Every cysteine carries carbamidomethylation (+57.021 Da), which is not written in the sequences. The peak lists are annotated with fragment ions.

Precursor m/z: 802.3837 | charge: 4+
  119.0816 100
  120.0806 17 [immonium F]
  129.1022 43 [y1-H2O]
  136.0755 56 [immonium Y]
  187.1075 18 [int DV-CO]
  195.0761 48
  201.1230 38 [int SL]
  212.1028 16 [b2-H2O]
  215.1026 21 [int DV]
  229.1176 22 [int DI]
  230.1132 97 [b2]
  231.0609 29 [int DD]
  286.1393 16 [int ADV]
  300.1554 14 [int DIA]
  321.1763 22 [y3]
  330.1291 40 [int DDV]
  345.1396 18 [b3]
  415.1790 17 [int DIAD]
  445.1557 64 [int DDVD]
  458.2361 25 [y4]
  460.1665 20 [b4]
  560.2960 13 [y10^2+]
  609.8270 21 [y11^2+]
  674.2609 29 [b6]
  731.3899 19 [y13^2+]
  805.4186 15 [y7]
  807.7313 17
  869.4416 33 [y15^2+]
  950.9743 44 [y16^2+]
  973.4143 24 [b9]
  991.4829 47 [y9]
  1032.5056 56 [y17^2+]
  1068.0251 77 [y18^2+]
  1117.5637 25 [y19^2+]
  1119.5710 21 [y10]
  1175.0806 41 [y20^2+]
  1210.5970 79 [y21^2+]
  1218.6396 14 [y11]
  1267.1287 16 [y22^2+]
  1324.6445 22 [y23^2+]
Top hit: TQDDVDIADVAYYFEKDVKGESLFHSSK
Posterior probability: 99%
Runners-up: none found
Chemical formula: C143H212N34O50
Theoretical neutral mass: 3205.5092 Da
Explained intensity: 88%
Backbone bonds with an ion: 19 of 27
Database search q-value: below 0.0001
Order not fixed by the main ion series: T1-Q2, F14-E15, K16-D17, G20-E21, S22-F24, S26-K28

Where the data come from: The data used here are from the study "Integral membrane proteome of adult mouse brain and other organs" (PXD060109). Organism of origin: Mus musculus. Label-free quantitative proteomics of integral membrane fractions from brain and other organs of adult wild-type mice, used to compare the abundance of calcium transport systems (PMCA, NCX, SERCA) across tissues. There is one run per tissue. Sample conditions: genotype: wild type; material: intestine; extract: integral membrane fraction (carbonate-extracted); time: adult. Digestion protease: trypsin.